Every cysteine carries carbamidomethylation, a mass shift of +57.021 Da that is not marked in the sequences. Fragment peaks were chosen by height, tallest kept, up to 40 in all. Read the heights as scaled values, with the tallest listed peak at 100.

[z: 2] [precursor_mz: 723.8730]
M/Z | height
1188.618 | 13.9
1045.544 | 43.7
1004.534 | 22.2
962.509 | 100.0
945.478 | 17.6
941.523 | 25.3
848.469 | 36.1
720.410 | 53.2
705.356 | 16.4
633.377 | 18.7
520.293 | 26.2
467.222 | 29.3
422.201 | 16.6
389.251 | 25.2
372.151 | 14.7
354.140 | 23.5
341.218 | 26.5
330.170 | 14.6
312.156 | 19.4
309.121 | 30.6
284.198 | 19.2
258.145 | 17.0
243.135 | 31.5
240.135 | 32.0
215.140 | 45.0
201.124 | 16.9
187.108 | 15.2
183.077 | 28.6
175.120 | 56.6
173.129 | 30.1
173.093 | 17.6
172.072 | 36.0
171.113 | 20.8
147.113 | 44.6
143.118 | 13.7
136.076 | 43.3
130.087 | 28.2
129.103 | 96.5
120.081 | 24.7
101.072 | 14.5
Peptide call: EAGNINQSLMTLR (0.99)
Modified residues: none
Theoretical neutral mass: 1445.7297 Da
Error: +1.2 ppm
Intensity explained: 38%
Bonds covered: 8 of 12
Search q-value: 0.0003
Protein: Kinesin-like protein KIF23 (KIF23, Q02241)
Residues: 356-368
Organism: Homo sapiens
Measured neutral mass: 1445.731 Da
Stretches of unproven order: E1-N4, T11-L12
Peak assignments: 175.120 = y1 | 389.251 = y3 | 520.293 = y4 | 633.377 = y5 | 720.410 = y6 | 848.469 = y7 | 962.509 = y8 | 372.151 = b4 | 945.478 = y8-NH3 | 183.077 = b2-H2O | 354.140 = b4-H2O | 467.222 = b5-H2O | 173.093 = a2 | 101.072 = imm(Q)

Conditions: Species: Homo sapiens. Sample conditions: strain: HCT116 RAD21-mAID-mClover OsTIR1; material: chromatin-bound protein immunoprecipitate. Proteolysis: trypsin. Measurements were performed with Q Exactive as the instrument. Fragment peaks have been charge-reduced to 1+ wherever their charge could be determined.